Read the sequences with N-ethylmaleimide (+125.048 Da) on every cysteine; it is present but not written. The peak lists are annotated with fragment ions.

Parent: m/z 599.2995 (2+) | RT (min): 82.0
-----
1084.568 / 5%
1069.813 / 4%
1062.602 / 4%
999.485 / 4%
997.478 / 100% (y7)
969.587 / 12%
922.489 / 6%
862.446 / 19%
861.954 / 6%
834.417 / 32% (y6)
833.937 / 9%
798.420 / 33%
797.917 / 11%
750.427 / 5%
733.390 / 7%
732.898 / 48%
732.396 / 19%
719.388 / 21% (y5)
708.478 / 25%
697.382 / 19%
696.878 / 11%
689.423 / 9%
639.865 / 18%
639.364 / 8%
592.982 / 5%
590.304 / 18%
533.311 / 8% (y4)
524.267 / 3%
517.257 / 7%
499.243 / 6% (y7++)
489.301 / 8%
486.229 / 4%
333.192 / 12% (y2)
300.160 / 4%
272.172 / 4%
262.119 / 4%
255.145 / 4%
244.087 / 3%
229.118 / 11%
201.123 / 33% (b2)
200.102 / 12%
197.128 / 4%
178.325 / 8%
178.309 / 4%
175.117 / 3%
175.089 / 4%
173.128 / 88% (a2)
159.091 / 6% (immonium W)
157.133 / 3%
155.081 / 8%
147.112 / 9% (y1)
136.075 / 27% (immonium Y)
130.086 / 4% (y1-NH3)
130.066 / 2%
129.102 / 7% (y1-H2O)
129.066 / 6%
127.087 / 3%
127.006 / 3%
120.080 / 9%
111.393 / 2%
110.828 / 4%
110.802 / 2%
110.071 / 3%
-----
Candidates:
1. SLYDWSLWK - 99%
Modifications: none
Monoisotopic mass: 1196.5866 Da
Matched intensity: 45%
Specificity: one end was not made by the enzyme
Order not shown by the fragments: S1-L2, S6-L7

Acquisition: Organisms in this study: Yarrowia lipolytica and Rhodotorula toruloides. The sample: strain: IFO0880; material: cells; method: label-free data-dependent acquisition, Orbitrap Fusion Lumos. The proteins had been digested by trypsin. Fragmentation was done with HCD.